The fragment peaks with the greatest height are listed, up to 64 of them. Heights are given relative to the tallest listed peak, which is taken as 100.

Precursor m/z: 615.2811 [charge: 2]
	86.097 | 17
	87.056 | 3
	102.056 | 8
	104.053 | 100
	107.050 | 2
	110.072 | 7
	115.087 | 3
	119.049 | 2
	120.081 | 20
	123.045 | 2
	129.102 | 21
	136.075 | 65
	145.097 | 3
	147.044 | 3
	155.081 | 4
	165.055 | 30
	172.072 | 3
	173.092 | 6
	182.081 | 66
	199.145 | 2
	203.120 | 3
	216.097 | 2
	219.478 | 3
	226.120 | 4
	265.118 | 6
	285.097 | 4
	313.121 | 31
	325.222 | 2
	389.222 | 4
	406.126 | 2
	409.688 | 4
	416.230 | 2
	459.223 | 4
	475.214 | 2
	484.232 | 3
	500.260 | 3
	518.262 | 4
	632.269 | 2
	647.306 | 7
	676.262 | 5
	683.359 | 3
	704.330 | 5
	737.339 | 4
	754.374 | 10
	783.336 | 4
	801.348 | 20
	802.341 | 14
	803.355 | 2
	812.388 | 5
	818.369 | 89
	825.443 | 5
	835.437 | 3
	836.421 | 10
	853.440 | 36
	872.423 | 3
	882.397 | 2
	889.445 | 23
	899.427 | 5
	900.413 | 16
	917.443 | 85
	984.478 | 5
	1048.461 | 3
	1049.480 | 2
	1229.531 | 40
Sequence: KLM(+15.99)EEGNVMY
Probability correct: 99%
Other possibilities: none found
Elemental formula: C52H84N12O18S2
Monoisotopic mass: 1228.5468 Da
Error: +0.7 ppm
Share of listed intensity explained: 71%
Backbone bonds with an ion: 7 of 9
Source protein: Protein TANC1 (TANC1, Q9C0D5)
Organism: Homo sapiens
Measured neutral mass: 1228.548 Da
Fragment assignments: 182.081 = y1 | 313.121 = y2 | 389.222 = b3 | 518.262 = b4 | 647.306 = b5 | 704.330 = b6 | 818.369 = b7 | 409.688 = b7^2 | 917.443 = b8 | 459.223 = b8^2 | 325.222 = b3-CH4SO | 754.374 = b7-CH4SO | 801.348 = b7-NH3 | 853.440 = b8-CH4SO | 899.427 = b8-H2O | 900.413 = b8-NH3 | 984.478 = b9-CH4SO | 889.445 = a8 | 172.072 = GN internal | 406.126 = M(+15.99)EE internal | 86.097 = L/I immonium | 87.056 = N immonium | 102.056 = E immonium | 104.053 = M immonium | 136.075 = Y immonium

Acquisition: Sample organism: Homo sapiens. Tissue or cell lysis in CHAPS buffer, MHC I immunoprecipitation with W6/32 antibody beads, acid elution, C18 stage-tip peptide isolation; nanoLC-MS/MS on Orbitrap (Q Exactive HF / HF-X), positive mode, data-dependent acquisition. Sample conditions: extract: MHC class I immunoprecipitated peptides. The peptides under study were measured in the absence of a protease digestion step.